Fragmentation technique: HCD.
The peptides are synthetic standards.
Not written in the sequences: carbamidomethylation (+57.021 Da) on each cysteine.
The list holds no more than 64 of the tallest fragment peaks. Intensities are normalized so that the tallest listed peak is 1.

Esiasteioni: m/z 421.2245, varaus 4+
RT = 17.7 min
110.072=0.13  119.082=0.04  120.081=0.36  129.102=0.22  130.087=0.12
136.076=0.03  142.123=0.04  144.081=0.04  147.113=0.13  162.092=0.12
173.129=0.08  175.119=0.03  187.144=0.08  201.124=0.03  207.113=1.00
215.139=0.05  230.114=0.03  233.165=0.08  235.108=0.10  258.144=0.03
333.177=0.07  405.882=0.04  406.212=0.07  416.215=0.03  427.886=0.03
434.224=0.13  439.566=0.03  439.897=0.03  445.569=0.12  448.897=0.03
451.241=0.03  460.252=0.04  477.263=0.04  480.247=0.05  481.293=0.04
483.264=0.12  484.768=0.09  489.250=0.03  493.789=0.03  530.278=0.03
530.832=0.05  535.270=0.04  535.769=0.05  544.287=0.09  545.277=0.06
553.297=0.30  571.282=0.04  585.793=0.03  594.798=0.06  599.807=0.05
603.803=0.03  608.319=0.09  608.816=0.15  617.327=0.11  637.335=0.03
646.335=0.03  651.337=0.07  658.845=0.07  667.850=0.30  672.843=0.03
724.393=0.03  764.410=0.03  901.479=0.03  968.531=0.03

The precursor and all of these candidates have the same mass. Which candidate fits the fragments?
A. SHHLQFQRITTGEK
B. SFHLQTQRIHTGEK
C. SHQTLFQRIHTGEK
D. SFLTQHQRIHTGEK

Candidate D, SFLTQHQRIHTGEK. Matched ions (b and y): 4 for A, 9 for B, 6 for C and 13 for D.

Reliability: 99%
Peak identities:
ion	m/z
H immonium	110.07
F immonium	120.08
y1-H2O	129.10
y1-NH3	130.09
y1	147.11
int LT-CO	187.14
a2	207.11
int LT	215.14
int TQ	230.11
b2	235.11
y2-H2O	258.14
y3	333.18
y4-H2O	416.22
y4	434.22
y11 3+	445.57
y12 3+	483.26
y8 2+	484.77
y9-H2O 2+	544.29
y9 2+	553.30
y5	571.28
y10-H2O 2+	608.32
y10-NH3 2+	608.82
y10 2+	617.33
y11-H2O 2+	658.85
y11 2+	667.85
y12 2+	724.39
y8	968.53